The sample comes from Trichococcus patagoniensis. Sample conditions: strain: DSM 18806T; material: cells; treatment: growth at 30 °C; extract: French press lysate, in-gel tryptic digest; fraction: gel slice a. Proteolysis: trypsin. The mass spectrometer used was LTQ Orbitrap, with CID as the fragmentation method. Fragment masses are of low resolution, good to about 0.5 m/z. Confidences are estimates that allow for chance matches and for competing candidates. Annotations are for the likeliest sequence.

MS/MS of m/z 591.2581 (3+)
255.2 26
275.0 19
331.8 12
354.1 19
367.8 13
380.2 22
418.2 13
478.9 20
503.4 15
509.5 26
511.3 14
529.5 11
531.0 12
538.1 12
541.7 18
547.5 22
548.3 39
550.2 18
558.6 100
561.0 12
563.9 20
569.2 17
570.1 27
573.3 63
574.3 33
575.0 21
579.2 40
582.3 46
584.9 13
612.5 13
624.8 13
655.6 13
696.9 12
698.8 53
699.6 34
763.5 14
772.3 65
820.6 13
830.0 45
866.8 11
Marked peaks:
m/z 655.6: y_10^2+
m/z 698.8: y_11^2+ +S
m/z 772.3: y_12^2+ +M[Oxidation]
m/z 830.0: y_13^2+ +D
Interpretation: LDM[Oxidation]SEYM[Oxidation]EKYSTSR
Conf.: 90%
Modifications: oxidation on M3 and oxidation on M7
Calculated mass: 1770.7441 Da
Explained intensity: 18%
Protein: ATP-dependent Clp protease ATP-binding subunit ClpC (C8U37_12244, A0A2T5IC84)
Location: 579-592
Order not fixed by the main ion series: E5-R14